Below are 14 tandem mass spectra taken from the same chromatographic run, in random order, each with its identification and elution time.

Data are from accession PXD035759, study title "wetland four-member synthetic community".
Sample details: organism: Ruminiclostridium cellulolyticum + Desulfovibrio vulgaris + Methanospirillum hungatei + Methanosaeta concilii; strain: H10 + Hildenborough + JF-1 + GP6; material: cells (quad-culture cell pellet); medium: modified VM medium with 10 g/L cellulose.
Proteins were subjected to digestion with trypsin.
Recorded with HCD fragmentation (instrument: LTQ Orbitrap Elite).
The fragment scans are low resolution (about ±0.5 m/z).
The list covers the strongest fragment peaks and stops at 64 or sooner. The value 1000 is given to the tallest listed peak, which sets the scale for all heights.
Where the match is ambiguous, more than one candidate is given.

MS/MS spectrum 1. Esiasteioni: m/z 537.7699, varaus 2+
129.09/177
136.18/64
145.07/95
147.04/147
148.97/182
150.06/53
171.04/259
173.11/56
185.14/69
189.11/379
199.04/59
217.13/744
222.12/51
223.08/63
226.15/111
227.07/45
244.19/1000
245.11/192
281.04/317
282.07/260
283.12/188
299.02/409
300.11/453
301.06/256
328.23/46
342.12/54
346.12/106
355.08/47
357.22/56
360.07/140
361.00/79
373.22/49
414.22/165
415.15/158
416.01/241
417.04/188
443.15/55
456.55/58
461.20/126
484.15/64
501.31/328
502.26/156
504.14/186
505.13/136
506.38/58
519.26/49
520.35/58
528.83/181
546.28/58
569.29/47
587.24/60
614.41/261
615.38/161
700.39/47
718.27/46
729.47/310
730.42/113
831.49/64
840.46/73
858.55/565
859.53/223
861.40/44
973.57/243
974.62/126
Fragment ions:
129.09 y1-H2O
147.04 y1
189.11 a2
199.04 b2-H2O
217.13 b2
226.15 y2-H2O
244.19 y2
328.23 b3-H2O
346.12 b3
357.22 y3
414.22 y4
443.15 b4-H2O
461.20 b4
501.31 y5
528.83 precursor-H2O++
546.28 a5
614.41 y6
700.39 b7-H2O
718.27 b7
729.47 y7
730.42 y7 13C
831.49 b8
840.46 y8-H2O
858.55 y8
859.53 y8 13C
973.57 y9
974.62 y9 13C
Interpretation: TDEDLSGIPK
Confidence in the match: 0.99
tR = 21.1 min

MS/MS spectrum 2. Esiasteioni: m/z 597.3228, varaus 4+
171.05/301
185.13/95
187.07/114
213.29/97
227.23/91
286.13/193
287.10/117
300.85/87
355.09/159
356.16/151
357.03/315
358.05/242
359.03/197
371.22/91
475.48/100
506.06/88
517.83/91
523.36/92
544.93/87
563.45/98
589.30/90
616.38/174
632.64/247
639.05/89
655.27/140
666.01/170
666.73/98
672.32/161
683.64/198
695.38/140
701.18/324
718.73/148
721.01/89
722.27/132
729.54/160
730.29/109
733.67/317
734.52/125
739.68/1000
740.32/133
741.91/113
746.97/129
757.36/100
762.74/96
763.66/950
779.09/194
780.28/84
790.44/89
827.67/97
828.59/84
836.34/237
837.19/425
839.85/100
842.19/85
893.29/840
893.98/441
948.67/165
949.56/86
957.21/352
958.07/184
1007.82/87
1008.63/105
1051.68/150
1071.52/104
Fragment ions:
171.05 b2
286.13 b3
355.09 b4-H2O
544.93 b10++
616.38 y5
672.32 y17+++
701.18 y18+++
722.27 b13++
729.54 y6
739.68 y19+++
779.09 y13++
836.34 y14++
893.29 y15++
957.21 y16++
1007.82 y17++
1071.52 y9 or b19++
Interpretation: VADSTQIDEEKVKDVLEQLVK
Confidence in the match: 0.99
tR = 56.7 min

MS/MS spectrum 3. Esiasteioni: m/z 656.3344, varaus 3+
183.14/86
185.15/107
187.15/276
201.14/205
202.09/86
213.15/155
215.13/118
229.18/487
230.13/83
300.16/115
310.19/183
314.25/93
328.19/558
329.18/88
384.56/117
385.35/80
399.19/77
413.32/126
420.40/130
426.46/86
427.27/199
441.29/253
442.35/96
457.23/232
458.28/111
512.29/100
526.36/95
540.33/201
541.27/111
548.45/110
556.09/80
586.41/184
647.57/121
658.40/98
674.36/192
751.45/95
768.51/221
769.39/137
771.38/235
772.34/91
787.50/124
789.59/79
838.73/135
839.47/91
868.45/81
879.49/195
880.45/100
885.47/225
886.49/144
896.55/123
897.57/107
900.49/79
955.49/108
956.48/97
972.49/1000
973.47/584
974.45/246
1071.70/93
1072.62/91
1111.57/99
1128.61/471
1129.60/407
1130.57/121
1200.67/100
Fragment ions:
201.14 a2
229.18 b2
300.16 a3
310.19 y2
328.19 b3
413.32 a4
441.29 b4
442.35 b4 13C
457.23 y3
540.33 b5
586.41 y4
751.45 b7-NH3
768.51 b7
769.39 b7 13C
771.38 y6
772.34 y6 13C
839.47 b8
868.45 y7-NH3
885.47 y7
886.49 y7 13C
896.55 b9
955.49 y8-NH3
972.49 y8
973.47 y8 13C
1111.57 y10-NH3
1128.61 y10
1129.60 y10 13C
Interpretation: IDVLVNNAGVSNNAEFYK
Confidence in the match: 0.99
tR = 39.2 min

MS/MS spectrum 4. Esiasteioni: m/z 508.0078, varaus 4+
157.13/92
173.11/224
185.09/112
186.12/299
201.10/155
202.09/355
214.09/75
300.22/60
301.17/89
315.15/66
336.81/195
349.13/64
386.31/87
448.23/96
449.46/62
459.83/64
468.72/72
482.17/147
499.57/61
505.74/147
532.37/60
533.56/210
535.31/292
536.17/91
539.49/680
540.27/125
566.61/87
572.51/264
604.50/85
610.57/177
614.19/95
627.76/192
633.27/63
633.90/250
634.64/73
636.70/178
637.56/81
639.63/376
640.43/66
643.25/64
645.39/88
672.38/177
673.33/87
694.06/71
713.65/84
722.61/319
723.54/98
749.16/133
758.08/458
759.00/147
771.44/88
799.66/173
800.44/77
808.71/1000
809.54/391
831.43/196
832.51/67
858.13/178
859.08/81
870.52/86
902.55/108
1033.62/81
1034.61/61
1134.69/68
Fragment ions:
157.13 y1-H2O
173.11 a2
201.10 b2
315.15 b3
336.81 y6++
349.13 y3
386.31 y7++ or a4
448.23 y4 or b9++
482.17 y13+++
505.74 y14+++
535.31 y5
536.17 y5 13C
539.49 y15+++
572.51 y16+++
610.57 y17+++
636.70 y11++
639.63 y18+++
643.25 b7
672.38 y6
673.33 y6 13C
694.06 y12++
722.61 y13++
758.08 y14++
771.44 y7
808.71 y15++
858.13 y16++
870.52 y8
1033.62 y9
1034.61 y9 13C
1134.69 y10
Interpretation: ISNVTAGDHTYVVHSVSSR
Confidence in the match: 0.99
tR = 22.3 min

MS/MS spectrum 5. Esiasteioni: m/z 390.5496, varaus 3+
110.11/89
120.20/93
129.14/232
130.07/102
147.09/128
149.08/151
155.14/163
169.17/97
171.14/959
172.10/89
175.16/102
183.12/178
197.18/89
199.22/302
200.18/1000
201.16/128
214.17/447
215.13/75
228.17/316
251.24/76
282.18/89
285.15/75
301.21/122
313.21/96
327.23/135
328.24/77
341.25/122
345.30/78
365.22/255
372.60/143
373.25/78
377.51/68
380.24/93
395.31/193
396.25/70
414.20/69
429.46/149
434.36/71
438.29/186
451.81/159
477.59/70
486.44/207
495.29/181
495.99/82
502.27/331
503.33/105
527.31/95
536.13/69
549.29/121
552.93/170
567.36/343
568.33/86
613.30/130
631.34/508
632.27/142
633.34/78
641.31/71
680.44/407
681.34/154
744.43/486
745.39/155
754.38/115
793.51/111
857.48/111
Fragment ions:
110.11 immonium H
129.14 y1-H2O
147.09 y1
171.14 a2
183.12 y3++
199.22 b2
200.18 y2-H2O
285.15 a3
313.21 b3
365.22 y3
372.60 y6++
429.46 y7++
486.44 y8++
502.27 y4
503.33 y4 13C
536.13 y9++
631.34 y5
632.27 y5 13C
744.43 y6
745.39 y6 13C
857.48 y7
Interpretation: VVNLIEHM(+15.99)AK
Confidence in the match: 0.99
tR = 15.9 min

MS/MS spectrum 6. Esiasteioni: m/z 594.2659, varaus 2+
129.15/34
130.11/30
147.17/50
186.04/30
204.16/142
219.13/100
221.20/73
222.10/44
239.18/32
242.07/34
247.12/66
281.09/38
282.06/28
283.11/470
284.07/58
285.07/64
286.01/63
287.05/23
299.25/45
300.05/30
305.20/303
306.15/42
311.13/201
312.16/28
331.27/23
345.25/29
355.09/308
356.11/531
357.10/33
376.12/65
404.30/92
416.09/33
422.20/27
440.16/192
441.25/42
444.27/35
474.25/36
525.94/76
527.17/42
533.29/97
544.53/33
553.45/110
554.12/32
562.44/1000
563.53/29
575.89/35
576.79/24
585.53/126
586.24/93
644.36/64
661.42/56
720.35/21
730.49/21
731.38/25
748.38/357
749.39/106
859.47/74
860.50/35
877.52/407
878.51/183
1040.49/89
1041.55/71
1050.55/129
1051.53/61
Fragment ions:
129.15 y1-H2O
147.17 y1
204.16 y2
283.11 a2
305.20 y3
311.13 b2
331.27 y6++
404.30 y4
422.20 b3-H2O
440.16 b3
441.25 b3 13C
527.17 b4
533.29 y5
585.53 precursor-H2O++
586.24 precursor-NH3++
644.36 y6-NH3
661.42 y6
731.38 y7-NH3
748.38 y7
749.39 y7 13C
859.47 y8-H2O
877.52 y8
878.51 y8 13C
1040.49 y9
Interpretation: M(+15.99)YESQEVTGK
Confidence in the match: 0.99
tR = 11.4 min

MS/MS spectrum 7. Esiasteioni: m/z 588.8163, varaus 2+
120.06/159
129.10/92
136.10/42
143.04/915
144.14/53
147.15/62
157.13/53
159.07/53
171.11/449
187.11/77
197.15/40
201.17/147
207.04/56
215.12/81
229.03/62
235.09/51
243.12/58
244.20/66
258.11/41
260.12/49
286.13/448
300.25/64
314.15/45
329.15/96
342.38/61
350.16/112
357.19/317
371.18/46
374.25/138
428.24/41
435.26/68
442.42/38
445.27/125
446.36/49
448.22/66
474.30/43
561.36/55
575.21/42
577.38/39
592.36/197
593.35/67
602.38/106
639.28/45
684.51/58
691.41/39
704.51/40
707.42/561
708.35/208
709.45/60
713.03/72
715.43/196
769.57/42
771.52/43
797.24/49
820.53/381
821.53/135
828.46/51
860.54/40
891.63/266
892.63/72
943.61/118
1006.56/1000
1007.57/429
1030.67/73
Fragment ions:
120.06 immonium F
129.10 y1-H2O
143.04 a2
147.15 y1
171.11 b2
243.12 y2-NH3
258.11 a3
260.12 y2
286.13 b3
329.15 a4
357.19 b4
374.25 y3
428.24 y4-NH3
445.27 y4
592.36 y5
593.35 y5 13C
707.42 y6
708.35 y6 13C
820.53 y7
821.53 y7 13C
891.63 y8
892.63 y8 13C
1006.56 y9
1007.57 y9 13C
1030.67 b10
Interpretation: AVDAIDFANLK
Confidence in the match: 0.99
tR = 39.3 min

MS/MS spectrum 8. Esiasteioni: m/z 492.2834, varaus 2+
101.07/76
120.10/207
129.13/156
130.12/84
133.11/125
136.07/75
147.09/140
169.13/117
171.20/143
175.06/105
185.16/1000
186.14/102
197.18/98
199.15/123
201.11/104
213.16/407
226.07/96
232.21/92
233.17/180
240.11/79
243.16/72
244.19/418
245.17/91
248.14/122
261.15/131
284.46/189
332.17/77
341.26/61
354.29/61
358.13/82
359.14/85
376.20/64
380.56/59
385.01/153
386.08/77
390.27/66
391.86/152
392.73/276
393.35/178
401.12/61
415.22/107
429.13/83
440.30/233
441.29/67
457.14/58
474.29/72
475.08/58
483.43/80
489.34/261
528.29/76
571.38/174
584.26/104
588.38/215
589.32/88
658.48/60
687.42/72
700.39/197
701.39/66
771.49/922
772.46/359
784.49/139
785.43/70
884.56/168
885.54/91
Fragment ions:
129.13 y1-H2O
147.09 y1
185.16 a2
213.16 b2
244.19 y2
440.30 y4
441.29 y4 13C
483.43 precursor-H2O++
571.38 y5
700.39 y6
701.39 y6 13C
771.49 y7
772.46 y7 13C
884.56 y8
885.54 y8 13C
Interpretation: VLAEMPVPK
Confidence in the match: 0.99
tR = 25.4 min

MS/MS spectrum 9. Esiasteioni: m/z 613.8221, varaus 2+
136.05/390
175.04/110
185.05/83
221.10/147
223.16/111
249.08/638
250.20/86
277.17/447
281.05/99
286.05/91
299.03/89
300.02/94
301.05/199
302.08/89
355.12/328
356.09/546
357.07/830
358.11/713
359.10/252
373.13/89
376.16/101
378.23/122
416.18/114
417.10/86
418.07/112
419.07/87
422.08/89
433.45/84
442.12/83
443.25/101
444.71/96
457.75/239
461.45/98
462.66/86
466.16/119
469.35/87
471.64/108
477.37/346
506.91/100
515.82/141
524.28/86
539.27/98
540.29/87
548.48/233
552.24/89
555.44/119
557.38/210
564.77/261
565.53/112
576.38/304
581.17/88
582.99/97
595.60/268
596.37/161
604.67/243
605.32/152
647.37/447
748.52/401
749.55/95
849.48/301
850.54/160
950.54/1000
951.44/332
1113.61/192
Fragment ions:
136.05 immonium Y
175.04 y1
249.08 a2
277.17 b2
376.16 y3
378.23 b3
477.37 y4
557.38 y10++
576.38 y5
647.37 y6
748.52 y7
749.55 y7 13C
849.48 y8
850.54 y8 13C
950.54 y9
951.44 y9 13C
1113.61 y10
Interpretation: IYTTTAVTSNR
Confidence in the match: 0.99
tR = 15.3 min

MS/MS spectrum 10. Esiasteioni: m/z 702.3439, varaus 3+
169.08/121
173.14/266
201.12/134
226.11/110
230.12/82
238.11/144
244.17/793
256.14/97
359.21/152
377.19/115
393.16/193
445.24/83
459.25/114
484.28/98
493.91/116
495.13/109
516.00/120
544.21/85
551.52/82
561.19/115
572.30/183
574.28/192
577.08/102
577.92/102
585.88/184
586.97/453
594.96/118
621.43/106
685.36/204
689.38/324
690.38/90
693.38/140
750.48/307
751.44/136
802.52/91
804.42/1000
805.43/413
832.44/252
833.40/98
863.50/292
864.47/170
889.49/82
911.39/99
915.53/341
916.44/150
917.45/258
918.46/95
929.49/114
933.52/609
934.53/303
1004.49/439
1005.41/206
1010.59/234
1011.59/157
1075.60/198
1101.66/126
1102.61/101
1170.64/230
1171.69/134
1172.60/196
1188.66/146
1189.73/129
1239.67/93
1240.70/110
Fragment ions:
173.14 a2
201.12 b2
244.17 y2
359.21 y3
459.25 y8++
493.91 y9-H2O++
516.00 b9++
551.52 b10++
572.30 b5
574.28 y5
585.88 b11-H2O++
586.97 y11++
594.96 b11++
685.36 b6
689.38 y6
690.38 y6 13C
804.42 y7
805.43 y7 13C
832.44 b7
833.40 b7 13C
915.53 b8-H2O
916.44 b8-H2O 13C
917.45 y8
918.46 y8 13C
933.52 b8
934.53 b8 13C
1004.49 y9
1005.41 y9 13C
1075.60 y10
1101.66 b10
1102.61 b10 13C
1170.64 b11-H2O
1171.69 b11-H2O 13C
1172.60 y11
1188.66 b11
1189.73 b11 13C
Interpretation: LSYAHLFTPASIDDSQDPK
Confidence in the match: 0.99
tR = 42.1 min

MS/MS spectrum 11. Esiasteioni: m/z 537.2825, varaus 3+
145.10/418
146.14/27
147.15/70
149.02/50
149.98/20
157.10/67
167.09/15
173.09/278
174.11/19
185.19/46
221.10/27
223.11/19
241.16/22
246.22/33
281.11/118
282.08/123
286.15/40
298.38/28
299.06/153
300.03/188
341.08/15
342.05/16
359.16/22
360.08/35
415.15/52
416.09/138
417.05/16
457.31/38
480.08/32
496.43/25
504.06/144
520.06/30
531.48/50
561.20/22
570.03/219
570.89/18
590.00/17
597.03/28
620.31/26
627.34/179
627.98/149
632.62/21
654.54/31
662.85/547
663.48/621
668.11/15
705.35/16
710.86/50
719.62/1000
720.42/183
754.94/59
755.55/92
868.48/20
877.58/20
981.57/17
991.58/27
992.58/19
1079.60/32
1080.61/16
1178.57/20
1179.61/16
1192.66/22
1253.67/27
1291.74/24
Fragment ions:
145.10 a2
147.15 y1
173.09 b2
246.22 y2
286.15 b3
360.08 y3
457.31 y4
480.08 y12+++
504.06 y13+++
531.48 precursor-H2O+++
570.03 y9++
620.31 y5
627.34 y10++
662.85 y11++
719.62 y12++
754.94 y13++
877.58 y7
991.58 y8
992.58 y8 13C
1253.67 y10
Interpretation: TAIADFNTRYPNVK
Confidence in the match: 0.99
tR = 39.5 min

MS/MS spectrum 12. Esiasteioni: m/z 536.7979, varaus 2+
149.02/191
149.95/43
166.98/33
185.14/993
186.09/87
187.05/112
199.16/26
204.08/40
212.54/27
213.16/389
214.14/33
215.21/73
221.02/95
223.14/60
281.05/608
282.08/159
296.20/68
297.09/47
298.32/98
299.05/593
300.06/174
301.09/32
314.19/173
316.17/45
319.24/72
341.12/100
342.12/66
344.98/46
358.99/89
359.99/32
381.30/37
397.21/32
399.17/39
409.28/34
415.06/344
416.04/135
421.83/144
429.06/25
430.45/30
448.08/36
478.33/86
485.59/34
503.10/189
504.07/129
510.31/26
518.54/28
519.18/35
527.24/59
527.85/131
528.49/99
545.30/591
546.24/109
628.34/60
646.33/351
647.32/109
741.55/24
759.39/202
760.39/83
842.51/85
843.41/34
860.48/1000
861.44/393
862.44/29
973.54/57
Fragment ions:
185.14 a2
187.05 y2-NH3
204.08 y2
213.16 b2
296.20 b3-H2O
314.19 b3
319.24 y3
409.28 b4-H2O
421.83 y8-H2O++
448.08 y4
478.33 y9-H2O++
510.31 b5-H2O
527.24 y5-H2O
527.85 precursor-H2O++
545.30 y5
546.24 y5 13C
628.34 y6-H2O
646.33 y6
647.32 y6 13C
759.39 y7
760.39 y7 13C
842.51 y8-H2O
860.48 y8
861.44 y8 13C
973.54 y9
Interpretation: VITLTPEDGK
Confidence in the match: 0.99
tR = 20.4 min

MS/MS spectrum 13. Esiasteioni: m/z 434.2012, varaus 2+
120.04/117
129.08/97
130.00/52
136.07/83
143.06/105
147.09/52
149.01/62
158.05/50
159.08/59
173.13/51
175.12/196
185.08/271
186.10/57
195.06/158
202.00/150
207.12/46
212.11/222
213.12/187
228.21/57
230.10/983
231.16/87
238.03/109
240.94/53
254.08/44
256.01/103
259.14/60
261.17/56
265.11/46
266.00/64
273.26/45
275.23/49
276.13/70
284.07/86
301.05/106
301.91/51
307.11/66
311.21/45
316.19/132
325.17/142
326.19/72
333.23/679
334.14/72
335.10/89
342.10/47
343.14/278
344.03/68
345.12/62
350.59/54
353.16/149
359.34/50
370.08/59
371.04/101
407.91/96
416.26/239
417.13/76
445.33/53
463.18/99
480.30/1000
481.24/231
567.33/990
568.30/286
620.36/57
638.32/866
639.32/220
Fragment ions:
120.04 immonium F
175.12 y1
202.00 a2
212.11 b2-H2O
230.10 b2
259.14 y2-NH3
276.13 y2
284.07 b3-NH3
301.05 b3
316.19 y3-NH3
333.23 y3
370.08 b4-H2O
371.04 b4-NH3
480.30 y4
481.24 y4 13C
567.33 y5
568.30 y5 13C
620.36 y6-H2O
638.32 y6
639.32 y6 13C
Interpretation: DNASFGTR
Confidence in the match: 0.99
tR = 11.2 min

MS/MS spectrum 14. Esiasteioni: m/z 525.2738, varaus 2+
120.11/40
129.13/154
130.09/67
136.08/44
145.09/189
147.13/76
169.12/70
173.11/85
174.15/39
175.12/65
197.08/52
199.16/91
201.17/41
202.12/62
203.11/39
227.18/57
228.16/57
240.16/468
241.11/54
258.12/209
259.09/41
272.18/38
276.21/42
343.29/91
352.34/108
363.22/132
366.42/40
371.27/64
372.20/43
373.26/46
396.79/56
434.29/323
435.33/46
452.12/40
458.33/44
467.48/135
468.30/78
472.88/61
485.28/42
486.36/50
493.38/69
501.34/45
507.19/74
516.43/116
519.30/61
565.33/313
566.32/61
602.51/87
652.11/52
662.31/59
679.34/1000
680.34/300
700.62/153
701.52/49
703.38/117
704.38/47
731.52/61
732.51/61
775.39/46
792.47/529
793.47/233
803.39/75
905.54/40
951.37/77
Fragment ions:
145.09 b2
175.12 y1
240.16 b3-H2O
258.12 b3
276.21 y2
343.29 a4
363.22 y3
371.27 b4
396.79 y7++
434.29 y4
435.33 y4 13C
485.28 b5
516.43 precursor-H2O++
565.33 y5
566.32 y5 13C
662.31 y6-NH3
679.34 y6
680.34 y6 13C
775.39 y7-NH3
792.47 y7
793.47 y7 13C
905.54 y8
Interpretation: GSIINMASTR
Confidence in the match: 0.99
tR = 23.1 min